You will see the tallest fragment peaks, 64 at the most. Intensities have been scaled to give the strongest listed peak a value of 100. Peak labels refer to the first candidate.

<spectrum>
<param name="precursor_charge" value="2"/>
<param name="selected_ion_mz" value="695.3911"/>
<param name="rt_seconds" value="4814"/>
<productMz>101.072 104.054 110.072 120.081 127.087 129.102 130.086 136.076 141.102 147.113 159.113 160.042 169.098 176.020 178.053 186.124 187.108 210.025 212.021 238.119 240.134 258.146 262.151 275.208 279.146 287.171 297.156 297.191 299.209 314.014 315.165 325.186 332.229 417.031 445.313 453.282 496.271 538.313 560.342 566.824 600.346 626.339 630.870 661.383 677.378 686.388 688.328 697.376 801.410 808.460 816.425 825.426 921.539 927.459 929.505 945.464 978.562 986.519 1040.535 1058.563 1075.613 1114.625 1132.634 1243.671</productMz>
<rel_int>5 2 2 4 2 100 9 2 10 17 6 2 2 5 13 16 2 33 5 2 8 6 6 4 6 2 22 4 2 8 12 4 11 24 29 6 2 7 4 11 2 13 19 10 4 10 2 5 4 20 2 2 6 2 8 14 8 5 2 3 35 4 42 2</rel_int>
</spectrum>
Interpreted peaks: 147.113 -> y(1), 275.208 -> y(2), 332.229 -> y(3), 445.313 -> y(4), 560.342 -> y(5), 661.383 -> y(6), 808.460 -> y(7), 921.539 -> y(8), 978.562 -> y(9), 1075.613 -> y(10), 538.313 -> y(10)++, 1132.634 -> y(11), 566.824 -> y(11)++, 630.870 -> y(12)++, 258.146 -> b(2), 315.165 -> b(3), 945.464 -> b(9), 1058.563 -> b(10), 1243.671 -> b(12), 129.102 -> y(1)-H2O, 130.086 -> y(1)-NH3, 1114.625 -> y(11)-H2O, 240.134 -> b(2)-H2O, 297.156 -> b(3)-H2O, 927.459 -> b(9)-H2O, 1040.535 -> b(10)-H2O, 287.171 -> a(3), 686.388 -> prec-H2O++, 186.124 -> int(KG), 299.209 -> int(IGK), 325.186 -> int(GPGL), 120.081 -> immonium F
First choice: [+42.0106]-SKGPGLFTDIGKK (99%)
Mods: acetylation on the N-terminus | Molecular formula: C63H104N16O19 | Bonds covered: 12 of 12 | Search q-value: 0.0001 | Measured neutral mass: 1388.768 Da | Stretches of unproven order: none

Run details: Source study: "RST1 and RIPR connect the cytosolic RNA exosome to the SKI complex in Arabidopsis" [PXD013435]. Derived from Arabidopsis thaliana. The sample: strain: Col-0; material: flower buds. Digestion was done with trypsin. Measurements were performed with Q Exactive as the instrument.